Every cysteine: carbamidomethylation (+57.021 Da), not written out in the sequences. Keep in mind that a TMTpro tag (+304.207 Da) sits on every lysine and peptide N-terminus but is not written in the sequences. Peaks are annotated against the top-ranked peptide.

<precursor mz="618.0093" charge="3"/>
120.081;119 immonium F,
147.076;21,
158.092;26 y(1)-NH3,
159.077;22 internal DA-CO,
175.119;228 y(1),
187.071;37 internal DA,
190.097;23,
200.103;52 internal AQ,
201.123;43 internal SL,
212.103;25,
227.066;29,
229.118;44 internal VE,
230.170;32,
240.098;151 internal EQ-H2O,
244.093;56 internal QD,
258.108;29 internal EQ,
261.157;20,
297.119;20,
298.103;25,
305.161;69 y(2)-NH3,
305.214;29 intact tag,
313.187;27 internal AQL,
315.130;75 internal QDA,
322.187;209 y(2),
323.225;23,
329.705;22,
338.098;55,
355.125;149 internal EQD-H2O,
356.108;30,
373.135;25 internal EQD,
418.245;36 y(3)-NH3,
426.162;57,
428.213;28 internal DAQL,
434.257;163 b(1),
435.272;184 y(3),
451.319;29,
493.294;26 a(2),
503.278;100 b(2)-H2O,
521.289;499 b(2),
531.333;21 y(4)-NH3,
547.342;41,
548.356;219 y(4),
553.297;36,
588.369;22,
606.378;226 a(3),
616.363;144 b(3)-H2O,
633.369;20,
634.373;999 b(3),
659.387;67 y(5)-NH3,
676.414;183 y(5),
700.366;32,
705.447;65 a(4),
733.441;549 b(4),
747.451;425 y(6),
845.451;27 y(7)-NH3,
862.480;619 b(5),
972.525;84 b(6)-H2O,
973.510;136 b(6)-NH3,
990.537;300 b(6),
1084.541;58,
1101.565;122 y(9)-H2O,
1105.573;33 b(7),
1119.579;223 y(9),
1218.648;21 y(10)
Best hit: ESLVEQDAQLLFR
Confidence in the match: almost certain
Modifications: only the fixed ones | Elemental formula: C76[13C]7H135N19[15N]2O26 | Calculated mass: 1851.0063 Da | Explained intensity: 92% | Cleavages seen: 12 of 12 | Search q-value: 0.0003 | Protein's organism: Python bivittatus | Observed mass: 1851.006 Da | Order taken from the database: none

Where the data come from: The sample under study is from Python bivittatus. Recorded for this sample: material: heart ventricle tissue; mixed: pooled feeding timepoints (TMT multiplex). Cleavage enzyme: trypsin. Instrument of acquisition: Q Exactive HF-X. Fragments with a clear isotope pattern were recalculated as singly charged ions.